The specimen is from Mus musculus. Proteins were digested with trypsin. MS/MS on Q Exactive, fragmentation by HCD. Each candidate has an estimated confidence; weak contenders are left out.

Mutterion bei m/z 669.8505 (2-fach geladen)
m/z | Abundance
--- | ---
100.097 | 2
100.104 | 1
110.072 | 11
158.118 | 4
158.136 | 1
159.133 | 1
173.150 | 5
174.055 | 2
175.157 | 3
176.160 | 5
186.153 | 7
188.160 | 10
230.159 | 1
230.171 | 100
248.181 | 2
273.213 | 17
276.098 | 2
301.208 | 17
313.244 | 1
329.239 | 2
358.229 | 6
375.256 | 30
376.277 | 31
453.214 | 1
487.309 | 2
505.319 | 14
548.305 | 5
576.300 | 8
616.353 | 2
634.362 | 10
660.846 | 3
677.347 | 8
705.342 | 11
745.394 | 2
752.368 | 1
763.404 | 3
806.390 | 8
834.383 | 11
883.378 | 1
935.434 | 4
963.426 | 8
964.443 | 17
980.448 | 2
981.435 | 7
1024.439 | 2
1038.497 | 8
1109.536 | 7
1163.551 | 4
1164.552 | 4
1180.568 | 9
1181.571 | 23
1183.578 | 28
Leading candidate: [TMT6plex]-AGW[Dioxidation]EEEK[TMT6plex]
Conf.: probable
Molecular formula: C53[13C]8H93N11[15N]2O20
Precursor mass error: -0.3 ppm
Share of listed intensity explained: 62%
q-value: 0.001
Source protein: Nebulin (Neb, A0A571BF58)
Protein's organism: Mus musculus
Stretches of unproven order: none
Peak identities: {"376.277": "y1", "505.319": "y2", "634.362": "y3", "763.404": "y4", "1038.497": "y6", "301.208": "b1", "358.229": "b2", "576.300": "b3", "705.342": "b4", "834.383": "b5", "963.426": "b6", "487.309": "y2-H2O", "616.353": "y3-H2O", "745.394": "y4-H2O", "964.443": "y5-NH3", "273.213": "a1", "548.305": "a3", "677.347": "a4", "806.390": "a5", "935.434": "a6", "660.846": "precursor-H2O++", "230.171": "intact tag"}